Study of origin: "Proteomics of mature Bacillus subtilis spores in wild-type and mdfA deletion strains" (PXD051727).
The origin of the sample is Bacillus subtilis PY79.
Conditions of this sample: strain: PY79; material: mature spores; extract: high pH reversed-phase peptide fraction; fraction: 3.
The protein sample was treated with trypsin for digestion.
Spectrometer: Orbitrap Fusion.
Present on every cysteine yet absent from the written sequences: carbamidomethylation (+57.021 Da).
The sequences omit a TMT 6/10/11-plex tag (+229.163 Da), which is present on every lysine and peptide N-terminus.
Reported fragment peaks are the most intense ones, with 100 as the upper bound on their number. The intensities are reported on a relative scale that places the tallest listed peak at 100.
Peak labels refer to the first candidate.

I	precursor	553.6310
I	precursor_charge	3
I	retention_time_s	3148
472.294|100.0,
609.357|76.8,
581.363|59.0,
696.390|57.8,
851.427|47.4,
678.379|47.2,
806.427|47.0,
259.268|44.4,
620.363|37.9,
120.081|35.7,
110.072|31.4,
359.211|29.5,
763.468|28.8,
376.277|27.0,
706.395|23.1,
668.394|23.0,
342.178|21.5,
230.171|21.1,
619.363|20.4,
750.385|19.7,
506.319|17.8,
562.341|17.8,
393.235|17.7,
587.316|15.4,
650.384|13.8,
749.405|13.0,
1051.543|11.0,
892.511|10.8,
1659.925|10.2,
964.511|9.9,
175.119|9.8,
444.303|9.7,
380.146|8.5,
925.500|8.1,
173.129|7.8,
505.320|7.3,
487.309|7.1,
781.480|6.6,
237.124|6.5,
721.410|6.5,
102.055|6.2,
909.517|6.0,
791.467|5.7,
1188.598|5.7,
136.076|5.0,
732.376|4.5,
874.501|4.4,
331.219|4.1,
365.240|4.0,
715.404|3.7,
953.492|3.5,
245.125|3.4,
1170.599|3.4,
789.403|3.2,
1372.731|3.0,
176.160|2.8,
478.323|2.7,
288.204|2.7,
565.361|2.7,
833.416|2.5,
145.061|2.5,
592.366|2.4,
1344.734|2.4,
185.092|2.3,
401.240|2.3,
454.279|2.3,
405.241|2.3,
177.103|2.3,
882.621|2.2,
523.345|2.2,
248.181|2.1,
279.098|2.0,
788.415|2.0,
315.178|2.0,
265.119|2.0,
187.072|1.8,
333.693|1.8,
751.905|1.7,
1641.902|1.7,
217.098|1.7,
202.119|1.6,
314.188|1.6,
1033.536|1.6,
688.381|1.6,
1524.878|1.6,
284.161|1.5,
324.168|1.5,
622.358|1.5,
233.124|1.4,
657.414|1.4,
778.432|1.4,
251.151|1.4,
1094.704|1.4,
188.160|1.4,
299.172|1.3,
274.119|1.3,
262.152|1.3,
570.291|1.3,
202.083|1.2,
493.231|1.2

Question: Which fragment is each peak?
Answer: 376.277 y1 +K, 505.320 y2 +E, 562.341 y3 +G, 619.363 y4 +G, 706.395 y5 +S, 393.235 b1 +Y, 506.319 b2 +L, 620.363 b3 +N, 749.405 b4 +E, 806.427 b5 +G, 953.492 b6 +F, 487.309 y2-H2O, 688.381 y5-H2O, 732.376 b4-NH3, 788.415 b5-H2O, 789.403 b5-NH3, 365.240 a1, 478.323 a2, 592.366 a3, 721.410 a4, 778.432 a5, 925.500 a6, 202.083 internal-SGG, 102.055 Imm-E, 120.081 Imm-F, 136.076 Imm-Y, 230.171 tag ion

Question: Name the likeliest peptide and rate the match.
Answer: YLNEGFSGGEK (99%)

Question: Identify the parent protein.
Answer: Vegetative protein 296 (sufC, P80866), residues 143 to 153.

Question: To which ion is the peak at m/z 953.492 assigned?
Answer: m/z 953.492 is due to b6, that is, the first 6 residues (YLNEGF), charge 1+.